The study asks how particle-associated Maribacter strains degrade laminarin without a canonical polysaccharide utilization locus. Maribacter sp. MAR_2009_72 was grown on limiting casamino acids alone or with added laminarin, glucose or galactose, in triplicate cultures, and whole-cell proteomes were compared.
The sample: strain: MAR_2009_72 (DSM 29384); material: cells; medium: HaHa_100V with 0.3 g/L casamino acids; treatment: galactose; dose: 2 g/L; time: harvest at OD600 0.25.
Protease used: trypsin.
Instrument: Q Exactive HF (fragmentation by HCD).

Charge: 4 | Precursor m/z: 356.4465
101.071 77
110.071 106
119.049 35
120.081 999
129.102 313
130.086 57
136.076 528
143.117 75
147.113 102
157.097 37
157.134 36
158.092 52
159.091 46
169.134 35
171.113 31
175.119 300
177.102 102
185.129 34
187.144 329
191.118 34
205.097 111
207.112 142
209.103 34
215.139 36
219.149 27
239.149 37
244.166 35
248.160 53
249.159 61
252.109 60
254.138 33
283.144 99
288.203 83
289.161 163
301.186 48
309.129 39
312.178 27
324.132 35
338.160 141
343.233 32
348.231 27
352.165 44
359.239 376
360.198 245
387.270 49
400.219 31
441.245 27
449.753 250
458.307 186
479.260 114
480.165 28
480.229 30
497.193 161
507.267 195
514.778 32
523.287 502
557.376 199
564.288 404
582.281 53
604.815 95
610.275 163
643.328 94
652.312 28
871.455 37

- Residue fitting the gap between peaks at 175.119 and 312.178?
  The gap is 137.059, which matches histidine (H), residue mass 137.059.

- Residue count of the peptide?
  Length: 11 residues.

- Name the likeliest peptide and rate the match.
  TLYFVRPAYHR, high

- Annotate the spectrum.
  110.07 (immonium H); 120.08 (immonium F); 136.08 (immonium Y); 158.09 (y1-NH3); 175.12 (y1); 187.14 (a2); 215.14 (b2); 312.18 (y2); 400.22 (y6++); 441.25 (y10+++); 449.75 (y7++); 514.78 (y8-NH3++); 523.29 (y8++); 604.82 (y9++); 643.33 (y5)